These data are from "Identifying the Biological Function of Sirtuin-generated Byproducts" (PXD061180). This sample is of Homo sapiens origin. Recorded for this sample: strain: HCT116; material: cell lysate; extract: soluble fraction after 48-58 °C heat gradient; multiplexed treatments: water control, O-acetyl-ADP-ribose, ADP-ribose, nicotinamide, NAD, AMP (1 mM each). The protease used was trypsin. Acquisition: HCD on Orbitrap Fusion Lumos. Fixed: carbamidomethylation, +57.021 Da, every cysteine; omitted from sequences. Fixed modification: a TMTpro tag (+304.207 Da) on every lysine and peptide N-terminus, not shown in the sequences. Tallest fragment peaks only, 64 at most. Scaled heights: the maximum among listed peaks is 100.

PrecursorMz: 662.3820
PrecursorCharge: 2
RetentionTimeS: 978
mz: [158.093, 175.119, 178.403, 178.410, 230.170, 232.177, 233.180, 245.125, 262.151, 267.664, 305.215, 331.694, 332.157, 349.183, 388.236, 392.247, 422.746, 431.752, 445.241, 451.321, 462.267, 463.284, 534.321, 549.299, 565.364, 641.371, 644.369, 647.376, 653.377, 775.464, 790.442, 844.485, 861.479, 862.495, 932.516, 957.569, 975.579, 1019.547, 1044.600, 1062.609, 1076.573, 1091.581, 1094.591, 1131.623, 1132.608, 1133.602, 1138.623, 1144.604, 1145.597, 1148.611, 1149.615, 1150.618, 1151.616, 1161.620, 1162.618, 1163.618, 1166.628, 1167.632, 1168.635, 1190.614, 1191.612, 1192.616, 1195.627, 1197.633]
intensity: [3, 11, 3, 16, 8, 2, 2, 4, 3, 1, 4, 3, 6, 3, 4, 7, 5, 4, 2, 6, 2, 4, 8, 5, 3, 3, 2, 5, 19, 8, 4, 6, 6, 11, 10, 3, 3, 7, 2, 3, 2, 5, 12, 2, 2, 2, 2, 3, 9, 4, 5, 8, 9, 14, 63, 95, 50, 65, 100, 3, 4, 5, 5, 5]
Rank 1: SAAQLSLSSR - confident, 99%
Calculated monoisotopic mass: 1322.7479 Da | Error: +1.2 ppm | Share of listed intensity explained: 22% | Protein: Prostaglandin E synthase 2 (PTGES2, Q9H7Z7) | Protein positions: 90-99 | Residues the ladder does not order: none
Ions assigned: 175.119 [y1]; 262.151 [y2]; 349.183 [y3]; 462.267 [y4]; 549.299 [y5]; 331.694 [y6(2+)]; 790.442 [y7]; 861.479 [y8]; 932.516 [y9]; 392.247 [b1]; 463.284 [b2]; 534.321 [b3]; 775.464 [b5]; 862.495 [b6]; 975.579 [b7]; 1062.609 [b8]; 158.093 [y1-17]; 245.125 [y2-17]; 332.157 [y3-17]; 445.241 [y4-17]; 644.369 [b4-18]; 844.485 [b6-18]; 957.569 [b7-18]; 1044.600 [b8-18]; 1131.623 [b9-18]; 1132.608 [b9-17]; 653.377 [parent-18(2+)]; 305.215 [tag ion]; 1133.602 [b9-17 M+1]